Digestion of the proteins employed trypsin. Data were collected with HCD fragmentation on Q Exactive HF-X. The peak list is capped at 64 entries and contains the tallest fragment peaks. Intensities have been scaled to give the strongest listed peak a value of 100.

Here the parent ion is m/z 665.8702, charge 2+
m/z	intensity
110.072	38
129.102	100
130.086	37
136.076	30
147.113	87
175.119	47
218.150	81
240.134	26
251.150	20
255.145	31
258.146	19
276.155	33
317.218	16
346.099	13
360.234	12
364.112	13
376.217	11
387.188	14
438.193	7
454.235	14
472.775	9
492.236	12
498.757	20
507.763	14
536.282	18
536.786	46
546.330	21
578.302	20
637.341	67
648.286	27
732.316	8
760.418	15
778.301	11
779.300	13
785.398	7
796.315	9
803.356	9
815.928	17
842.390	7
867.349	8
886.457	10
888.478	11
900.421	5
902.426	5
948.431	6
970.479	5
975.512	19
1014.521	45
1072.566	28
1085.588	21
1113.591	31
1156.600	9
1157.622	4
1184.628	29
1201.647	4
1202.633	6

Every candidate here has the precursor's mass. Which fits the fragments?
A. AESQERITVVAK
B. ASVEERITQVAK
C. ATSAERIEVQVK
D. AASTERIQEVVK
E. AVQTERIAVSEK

B
Count the b and y ions that match: 7 for A, 12 for B, 2 for C, 2 for D and 3 for E.

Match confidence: 0.99
What each peak is:
| m/z | ion |
|---|---|
| 129.102 | y1-H2O |
| 147.113 | y1 |
| 218.150 | y2 |
| 1014.521 | b9 |
| 130.086 | y1-NH3 |
| 1113.591 | b10 |
| 1184.628 | b11 |
| 240.134 | b3-H2O |
| 546.330 | y5 |
| 1085.588 | a10 |
| 498.757 | b9-H2O++ |
| 258.146 | b3 |
| 317.218 | y3 |
| 507.763 | b9++ |
| 387.188 | b4 |
| 886.457 | b8 |
| 472.775 | y8++ |